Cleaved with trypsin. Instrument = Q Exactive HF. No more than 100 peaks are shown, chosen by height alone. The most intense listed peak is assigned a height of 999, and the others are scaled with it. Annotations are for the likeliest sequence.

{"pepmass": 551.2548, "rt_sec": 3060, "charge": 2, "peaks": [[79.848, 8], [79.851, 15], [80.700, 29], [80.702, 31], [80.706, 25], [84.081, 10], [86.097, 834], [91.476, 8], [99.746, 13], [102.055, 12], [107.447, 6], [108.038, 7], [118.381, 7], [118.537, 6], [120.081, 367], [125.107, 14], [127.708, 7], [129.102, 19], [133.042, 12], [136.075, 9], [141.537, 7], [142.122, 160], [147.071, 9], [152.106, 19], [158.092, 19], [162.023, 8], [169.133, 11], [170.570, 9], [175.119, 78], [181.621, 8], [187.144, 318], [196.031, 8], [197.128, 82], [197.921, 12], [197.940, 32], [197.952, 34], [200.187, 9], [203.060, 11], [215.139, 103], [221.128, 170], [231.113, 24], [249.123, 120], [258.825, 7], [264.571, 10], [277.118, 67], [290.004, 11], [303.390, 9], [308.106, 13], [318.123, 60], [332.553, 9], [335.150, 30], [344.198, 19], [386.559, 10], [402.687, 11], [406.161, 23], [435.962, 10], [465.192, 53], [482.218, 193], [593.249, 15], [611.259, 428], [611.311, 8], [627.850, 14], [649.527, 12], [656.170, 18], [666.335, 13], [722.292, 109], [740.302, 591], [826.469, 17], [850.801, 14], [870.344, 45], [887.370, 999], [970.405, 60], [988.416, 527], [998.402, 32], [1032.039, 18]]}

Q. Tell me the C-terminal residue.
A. Arginine, R.

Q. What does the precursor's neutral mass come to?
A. A neutral mass of 1100.495 Da follows from (m/z − 1.00728) × 2.

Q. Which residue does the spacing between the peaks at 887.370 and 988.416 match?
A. Observed difference: 101.046. Matching residue: threonine (T). Residue mass: 101.048.

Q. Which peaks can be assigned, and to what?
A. 86.10 immonium L/I, 102.06 immonium E, 120.08 immonium F, 133.04 immonium C(cam), 158.09 y_1-NH3, 175.12 y_1, 187.14 a_2, 197.13 b_2-H2O, 215.14 b_2, 221.13 int(TF-CO), 231.11 int(TF-H2O), 249.12 int(TF), 277.12 int(FE), 308.11 int(FC(+57.02)), 318.12 y_2-NH3, 335.15 y_2, 344.20 b_3-H2O, 406.16 int(FEE), 465.19 y_3-NH3, 482.22 y_3, 593.25 y_4-H2O, 611.26 y_4, 722.29 y_5-H2O, 740.30 y_5, 870.34 y_6-NH3, 887.37 y_6, 970.41 y_7-H2O, 988.42 y_7

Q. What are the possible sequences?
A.
1) ITFEEFC(+57.02)R (0.99)

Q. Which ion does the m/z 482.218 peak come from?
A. For m/z 482.218, the assignment is y_3: the last 3 residues (FCR), charge 1+.

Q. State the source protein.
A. Antigen Sm21.7 (SM21.7, P32070), residues 57 to 64.

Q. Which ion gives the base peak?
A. Peak m/z 887.370 -> y_6: the last 6 residues (FEEFCR), charge 1+.

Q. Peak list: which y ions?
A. y1, y2, y3, y4, y5, y6 and y7.